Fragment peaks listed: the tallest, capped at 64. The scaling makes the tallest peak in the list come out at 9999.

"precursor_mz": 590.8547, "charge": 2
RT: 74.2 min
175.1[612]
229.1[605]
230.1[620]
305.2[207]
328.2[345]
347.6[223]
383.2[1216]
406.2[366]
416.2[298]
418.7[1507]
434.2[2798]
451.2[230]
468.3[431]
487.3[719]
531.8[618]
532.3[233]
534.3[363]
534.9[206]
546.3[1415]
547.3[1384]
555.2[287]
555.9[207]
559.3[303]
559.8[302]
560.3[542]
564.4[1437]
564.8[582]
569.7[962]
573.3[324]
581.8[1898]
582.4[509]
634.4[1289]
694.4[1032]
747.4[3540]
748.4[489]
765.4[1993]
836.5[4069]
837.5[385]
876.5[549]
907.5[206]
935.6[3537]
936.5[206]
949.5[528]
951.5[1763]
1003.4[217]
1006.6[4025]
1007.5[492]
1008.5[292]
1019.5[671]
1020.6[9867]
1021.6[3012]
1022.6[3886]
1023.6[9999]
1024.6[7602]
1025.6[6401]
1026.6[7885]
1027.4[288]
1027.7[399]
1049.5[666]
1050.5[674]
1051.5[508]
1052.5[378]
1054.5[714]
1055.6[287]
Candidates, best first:
- [+304.2071]-ELFAAVAR, 99%
Mods: a TMTpro tag on the N-terminus
Calculated monoisotopic mass: 1179.6936 Da
Matched intensity: 30%
Bond coverage: 7 of 7
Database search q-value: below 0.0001
Precursor neutral mass: 1179.695 Da
Order taken from the database: none
Fragment annotation: y1 = 175.1; y2-NH3 = 229.1; y3-NH3 = 328.2; a1 = 406.2; y4 = 416.2; b1 = 434.2; y5 = 487.3; b2 = 547.3; p-H2O(2+) = 581.8; y6 = 634.4; b3 = 694.4; y7 = 747.4; y7 M+1 = 748.4; b4 = 765.4; b5 = 836.5; b5 M+1 = 837.5; b6 = 935.6; b6 M+1 = 936.5; b7 = 1006.6; b7 M+1 = 1007.5

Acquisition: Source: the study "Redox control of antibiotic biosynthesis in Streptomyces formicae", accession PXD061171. Sampled organism(s): Streptomyces formicae. Sample details: material: whole-cell biomass; medium: SFM agar; time: 5 days growth. The digestion used trypsin. The fragmentation method was CID, and the measurements were made on Orbitrap Eclipse. Fragments were measured at unit resolution, so match them within 0.5 m/z.